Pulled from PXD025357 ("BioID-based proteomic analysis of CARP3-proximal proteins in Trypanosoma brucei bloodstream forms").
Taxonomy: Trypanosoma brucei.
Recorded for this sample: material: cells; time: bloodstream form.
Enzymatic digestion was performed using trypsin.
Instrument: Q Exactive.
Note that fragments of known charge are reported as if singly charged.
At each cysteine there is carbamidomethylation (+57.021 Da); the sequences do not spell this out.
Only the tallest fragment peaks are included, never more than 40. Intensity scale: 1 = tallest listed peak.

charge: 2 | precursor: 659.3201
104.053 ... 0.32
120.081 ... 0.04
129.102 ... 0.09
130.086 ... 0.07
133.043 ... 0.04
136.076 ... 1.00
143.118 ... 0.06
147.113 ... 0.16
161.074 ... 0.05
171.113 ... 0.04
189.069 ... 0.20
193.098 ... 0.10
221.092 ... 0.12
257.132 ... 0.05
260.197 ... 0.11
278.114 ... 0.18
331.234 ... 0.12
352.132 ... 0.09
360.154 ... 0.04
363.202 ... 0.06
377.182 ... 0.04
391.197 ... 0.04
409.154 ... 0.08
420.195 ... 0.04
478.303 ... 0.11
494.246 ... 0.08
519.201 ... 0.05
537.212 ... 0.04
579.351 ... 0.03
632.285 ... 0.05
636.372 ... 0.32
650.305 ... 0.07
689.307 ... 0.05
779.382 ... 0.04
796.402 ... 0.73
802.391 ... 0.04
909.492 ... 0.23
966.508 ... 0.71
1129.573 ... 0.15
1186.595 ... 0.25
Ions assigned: 147.11 [y1], 260.20 [y2], 331.23 [y3], 478.30 [y4], 579.35 [y5], 636.37 [y6], 796.40 [y7], 909.49 [y8], 966.51 [y9], 1129.57 [y10], 1186.60 [y11], 189.07 [b2], 352.13 [b3], 409.15 [b4], 129.10 [y1-H2O], 130.09 [y1-NH3], 779.38 [y7-NH3], 161.07 [a2], 143.12 [int. GL-CO], 171.11 [int. GL], 193.10 [int. GY-CO], 221.09 [int. GY], 278.11 [int. GYG], 377.18 [int. GTFA], 391.20 [int. GYGL], 104.05 [immonium M], 120.08 [immonium F], 133.04 [immonium C(cam)], 136.08 [immonium Y]
Candidates, best first:
1) MGYGLCGTFALK (prob. 99%)
Mods: only the fixed ones | Precursor mass error: -0.1 ppm | Share of listed intensity explained: 91% | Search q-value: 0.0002 | Precursor neutral mass: 1316.626 Da | Stretches of unproven order: none